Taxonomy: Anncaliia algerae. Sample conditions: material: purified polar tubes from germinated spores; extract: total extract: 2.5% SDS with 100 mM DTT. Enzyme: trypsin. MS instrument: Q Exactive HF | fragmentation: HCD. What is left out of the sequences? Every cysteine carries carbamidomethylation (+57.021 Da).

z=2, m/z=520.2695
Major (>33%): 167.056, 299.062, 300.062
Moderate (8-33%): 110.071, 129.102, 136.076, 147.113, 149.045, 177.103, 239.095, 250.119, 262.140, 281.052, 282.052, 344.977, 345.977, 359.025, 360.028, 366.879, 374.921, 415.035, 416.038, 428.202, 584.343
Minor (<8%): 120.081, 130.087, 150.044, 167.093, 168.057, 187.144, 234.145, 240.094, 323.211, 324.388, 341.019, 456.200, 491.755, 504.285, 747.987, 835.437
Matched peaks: y1 147.11, y2 262.14, y5 584.34, y8 835.44, y9²⁺ 491.76, b5 456.20, y1-H2O 129.10, y1-NH3 130.09, a2 177.10, a5 428.20, immonium H 110.07, immonium F 120.08
Call: GFGGHPPKDK (secure)
Modifications: none
Formula: C47H70N14O13
Monoisotopic mass: 1038.5247 Da
Intensity explained: 21%
Bonds covered: 5 of 9
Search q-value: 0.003
Protein: Uncharacterized protein (H312_03514, A0A059EW76)
Protein's organism: Anncaliia algerae
Order not fixed by the main ion series: G3-H5, P6-K8